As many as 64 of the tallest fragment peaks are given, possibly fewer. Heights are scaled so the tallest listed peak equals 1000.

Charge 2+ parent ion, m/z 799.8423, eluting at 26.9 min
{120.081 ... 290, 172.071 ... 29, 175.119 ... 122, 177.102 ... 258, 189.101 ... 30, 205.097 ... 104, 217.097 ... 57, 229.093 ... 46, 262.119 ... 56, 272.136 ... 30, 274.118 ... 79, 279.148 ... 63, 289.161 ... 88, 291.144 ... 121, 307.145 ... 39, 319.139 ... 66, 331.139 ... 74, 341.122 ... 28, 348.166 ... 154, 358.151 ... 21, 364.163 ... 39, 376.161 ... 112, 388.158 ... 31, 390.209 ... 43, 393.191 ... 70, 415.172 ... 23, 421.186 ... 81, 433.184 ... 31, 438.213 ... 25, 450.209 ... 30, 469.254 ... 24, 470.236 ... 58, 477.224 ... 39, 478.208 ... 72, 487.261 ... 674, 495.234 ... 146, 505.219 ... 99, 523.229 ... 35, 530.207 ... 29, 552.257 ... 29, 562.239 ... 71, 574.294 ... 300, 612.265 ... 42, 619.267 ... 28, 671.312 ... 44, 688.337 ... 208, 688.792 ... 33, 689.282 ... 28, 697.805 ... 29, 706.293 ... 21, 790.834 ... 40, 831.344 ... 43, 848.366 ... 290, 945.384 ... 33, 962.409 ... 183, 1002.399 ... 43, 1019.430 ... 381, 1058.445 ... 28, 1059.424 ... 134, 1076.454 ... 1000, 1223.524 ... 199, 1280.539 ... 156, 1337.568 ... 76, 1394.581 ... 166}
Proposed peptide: GFGGGFGGNC[+57.0215]NSPTNR
Probability: 99%
Other contenders: none
Calculated monoisotopic mass: 1597.6692 Da | Intensity explained: 87% | Protein: laccase (SMACR_06098, A0A8S8ZT16) | Position in protein: 45-60 | Observed mass: 1597.670 Da | Specificity: one end was not made by the enzyme | Stretches of unproven order: G1-F2
Fragment ions: 175.12 = y1, 289.16 = y2, 390.21 = y3, 487.26 = y4, 574.29 = y5, 688.34 = y6, 848.37 = y7, 962.41 = y8, 1019.43 = y9, 1076.45 = y10, 1223.52 = y11, 612.27 = y11++, 1280.54 = y12, 1337.57 = y13, 1394.58 = y14, 205.10 = b2, 262.12 = b3, 319.14 = b4, 376.16 = b5, 523.23 = b6, 272.14 = y2-NH3, 469.25 = y4-H2O, 470.24 = y4-NH3, 671.31 = y6-NH3, 831.34 = y7-NH3, 945.38 = y8-NH3, 1002.40 = y9-NH3, 1058.45 = y10-H2O, 1059.42 = y10-NH3, 688.79 = y14-H2O++, 689.28 = y14-NH3++, 358.15 = b5-H2O, 505.22 = b6-H2O, 562.24 = b7-H2O, 619.27 = b8-H2O, 177.10 = a2, 291.14 = a4, 348.17 = a5, 495.23 = a6, 790.83 = prec-H2O++, 172.07 = internal-GN, 229.09 = internal-GGN, 120.08 = Imm-F

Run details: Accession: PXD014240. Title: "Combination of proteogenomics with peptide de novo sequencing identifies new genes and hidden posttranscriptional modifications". The sample is from Sordaria macrospora. Sample conditions: strain: R19027 (wild type); genotype: wild type; genome: PRJNA391581; material: mycelium; time: 7 days; medium: BMM liquid medium; method: trypsin digestion, pH 8. Protease used: trypsin.